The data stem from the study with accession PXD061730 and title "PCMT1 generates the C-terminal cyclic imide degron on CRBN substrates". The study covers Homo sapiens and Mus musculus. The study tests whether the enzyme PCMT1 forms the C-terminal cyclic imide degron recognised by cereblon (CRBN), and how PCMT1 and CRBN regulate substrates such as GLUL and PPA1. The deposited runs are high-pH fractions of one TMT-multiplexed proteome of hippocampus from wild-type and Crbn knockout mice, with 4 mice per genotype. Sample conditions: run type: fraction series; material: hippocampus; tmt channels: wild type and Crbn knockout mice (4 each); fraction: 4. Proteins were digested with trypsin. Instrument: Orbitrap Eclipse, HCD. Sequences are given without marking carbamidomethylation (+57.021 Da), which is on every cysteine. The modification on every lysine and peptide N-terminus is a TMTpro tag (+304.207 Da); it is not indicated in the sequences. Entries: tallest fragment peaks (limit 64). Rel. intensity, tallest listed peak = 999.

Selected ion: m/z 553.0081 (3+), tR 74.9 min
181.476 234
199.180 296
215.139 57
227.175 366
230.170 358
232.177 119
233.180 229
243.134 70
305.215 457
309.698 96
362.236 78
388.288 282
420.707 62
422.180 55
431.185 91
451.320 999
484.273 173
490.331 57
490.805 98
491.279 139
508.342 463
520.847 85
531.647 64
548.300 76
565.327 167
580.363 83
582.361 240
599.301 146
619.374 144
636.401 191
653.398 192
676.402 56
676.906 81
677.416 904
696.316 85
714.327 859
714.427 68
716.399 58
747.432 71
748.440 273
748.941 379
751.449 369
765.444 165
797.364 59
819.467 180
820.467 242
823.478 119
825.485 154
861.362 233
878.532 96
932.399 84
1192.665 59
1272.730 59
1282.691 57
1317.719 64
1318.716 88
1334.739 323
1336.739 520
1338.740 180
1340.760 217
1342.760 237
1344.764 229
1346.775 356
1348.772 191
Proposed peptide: GEGKPEK
ID confidence: 0.98
Mods: only the fixed ones
Formula: C55[13C]21H128N12[15N]6O21
Share of listed intensity explained: 21%
Bond coverage: 6 of 6
Protein match: Transcription elongation factor A protein-like 5 (Tceal5, Q8CCT4)
Location: 61-67
Taxon: Mus musculus
Order not shown by the fragments: none
Fragment ions:
181.476 234 n/a
199.180 296 n/a
215.139 57 n/a
227.175 366 n/a
230.170 358 n/a
232.177 119 n/a
233.180 229 n/a
243.134 70 n/a
305.215 457 whole tag
309.698 96 n/a
362.236 78 b1
388.288 282 n/a
420.707 62 n/a
422.180 55 n/a
431.185 91 n/a
451.320 999 y1
484.273 173 n/a
490.331 57 n/a
490.805 98 b4^2
491.279 139 b2
508.342 463 n/a
520.847 85 n/a
531.647 64 n/a
548.300 76 b3
565.327 167 n/a
580.363 83 y2
582.361 240 n/a
599.301 146 n/a
619.374 144 n/a
636.401 191 n/a
653.398 192 n/a
676.402 56 n/a
676.906 81 n/a
677.416 904 y3
696.316 85 n/a
714.327 859 n/a
714.427 68 n/a
716.399 58 n/a
747.432 71 n/a
748.440 273 n/a
748.941 379 n/a
751.449 369 n/a
765.444 165 n/a
797.364 59 n/a
819.467 180 n/a
820.467 242 n/a
823.478 119 n/a
825.485 154 n/a
861.362 233 n/a
878.532 96 n/a
932.399 84 n/a
1192.665 59 n/a
1272.730 59 n/a
1282.691 57 n/a
1317.719 64 n/a
1318.716 88 n/a
1334.739 323 n/a
1336.739 520 n/a
1338.740 180 n/a
1340.760 217 n/a
1342.760 237 n/a
1344.764 229 n/a
1346.775 356 n/a
1348.772 191 n/a